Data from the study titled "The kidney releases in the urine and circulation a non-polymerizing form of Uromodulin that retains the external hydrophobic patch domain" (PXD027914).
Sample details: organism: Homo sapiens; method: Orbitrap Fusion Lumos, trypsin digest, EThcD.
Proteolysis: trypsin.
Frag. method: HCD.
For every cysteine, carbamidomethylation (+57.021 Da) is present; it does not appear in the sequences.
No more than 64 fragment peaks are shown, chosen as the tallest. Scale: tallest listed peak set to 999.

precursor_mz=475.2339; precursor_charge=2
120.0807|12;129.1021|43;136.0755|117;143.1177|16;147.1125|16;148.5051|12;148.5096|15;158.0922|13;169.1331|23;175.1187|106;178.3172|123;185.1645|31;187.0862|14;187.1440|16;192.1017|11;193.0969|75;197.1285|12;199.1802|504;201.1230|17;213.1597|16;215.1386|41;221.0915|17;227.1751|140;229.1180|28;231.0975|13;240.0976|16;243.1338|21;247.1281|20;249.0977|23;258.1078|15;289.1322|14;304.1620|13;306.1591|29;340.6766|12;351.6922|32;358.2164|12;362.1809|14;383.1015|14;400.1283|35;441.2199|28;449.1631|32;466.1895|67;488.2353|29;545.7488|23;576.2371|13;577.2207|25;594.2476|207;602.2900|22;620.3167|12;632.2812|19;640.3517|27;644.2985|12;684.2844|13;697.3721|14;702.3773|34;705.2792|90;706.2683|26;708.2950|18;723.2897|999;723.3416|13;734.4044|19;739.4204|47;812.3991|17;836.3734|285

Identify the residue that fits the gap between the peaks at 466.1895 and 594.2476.
The interval measures 128.0581 and matches glutamine (Q), residue mass 128.0586.

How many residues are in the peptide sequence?
It has 7 residues.

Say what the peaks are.
  175.1187 y1+ +R
  306.1591 y2+ +M
  466.1895 y3+ +C
  594.2476 y4+ +Q
  723.2897 y5+ +E
  836.3734 y6+ +I
  227.1751 b2+ +II
  158.0922 y1-NH3+
  289.1322 y2-NH3+
  449.1631 y3-NH3+
  576.2371 y4-H2O+
  577.2207 y4-NH3+
  705.2792 y5-H2O+
  706.2683 y5-NH3+
  199.1802 a2+
  215.1386 internal-IE-CO
  240.0976 internal-EQ-H2O
  243.1338 internal-IE
  258.1078 internal-EQ

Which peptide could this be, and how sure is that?
IIEQCMR
Estimated confidence: 99%

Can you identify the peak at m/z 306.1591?
m/z 306.1591 corresponds to y2+, i.e. the last 2 residues (MR), charge 1+.

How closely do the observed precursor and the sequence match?
Theory gives m/z 475.2333; the error is then +1.2 ppm.